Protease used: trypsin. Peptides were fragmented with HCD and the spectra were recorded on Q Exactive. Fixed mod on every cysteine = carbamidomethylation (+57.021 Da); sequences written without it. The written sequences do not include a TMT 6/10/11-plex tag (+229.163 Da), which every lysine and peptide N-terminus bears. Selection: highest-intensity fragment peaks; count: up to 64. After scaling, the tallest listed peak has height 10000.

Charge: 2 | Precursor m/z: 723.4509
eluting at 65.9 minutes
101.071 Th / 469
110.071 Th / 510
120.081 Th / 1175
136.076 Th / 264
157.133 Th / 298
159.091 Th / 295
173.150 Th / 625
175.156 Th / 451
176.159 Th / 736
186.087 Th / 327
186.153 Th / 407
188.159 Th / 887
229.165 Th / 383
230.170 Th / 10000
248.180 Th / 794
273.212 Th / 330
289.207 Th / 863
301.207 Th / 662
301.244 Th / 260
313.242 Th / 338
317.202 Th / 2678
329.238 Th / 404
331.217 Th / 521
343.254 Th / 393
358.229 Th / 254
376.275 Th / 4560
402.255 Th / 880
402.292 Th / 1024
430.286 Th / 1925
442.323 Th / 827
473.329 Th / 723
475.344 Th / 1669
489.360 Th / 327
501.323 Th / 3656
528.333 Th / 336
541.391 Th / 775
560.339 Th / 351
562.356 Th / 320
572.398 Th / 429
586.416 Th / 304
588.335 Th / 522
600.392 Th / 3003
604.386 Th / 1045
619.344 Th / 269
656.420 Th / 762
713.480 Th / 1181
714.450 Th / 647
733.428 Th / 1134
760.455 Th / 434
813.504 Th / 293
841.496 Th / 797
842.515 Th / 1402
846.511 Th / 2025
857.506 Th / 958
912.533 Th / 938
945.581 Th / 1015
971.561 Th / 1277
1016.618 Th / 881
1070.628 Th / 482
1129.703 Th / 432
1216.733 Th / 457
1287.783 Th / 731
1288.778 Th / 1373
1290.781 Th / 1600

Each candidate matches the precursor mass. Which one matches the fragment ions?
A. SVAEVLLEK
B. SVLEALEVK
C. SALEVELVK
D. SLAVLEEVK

Select D (SLAVLEEVK). In terms of matched b and y ions, the counts are 4 for A, 8 for B, 8 for C and 16 for D.

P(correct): 99%
What each peak is: 230.170 = cleaved tag | 289.207 = a1 | 317.202 = b1 | 376.275 = y1 | 402.292 = a2 | 430.286 = b2 | 473.329 = a3 | 475.344 = y2 | 501.323 = b3 | 572.398 = a4 | 600.392 = b4 | 604.386 = y3 | 713.480 = b5 | 714.450 = p-H2O++ | 733.428 = y4 | 842.515 = b6 | 846.511 = y5 | 945.581 = y6 | 971.561 = b7 | 1016.618 = y7 | 1070.628 = b8 | 1129.703 = y8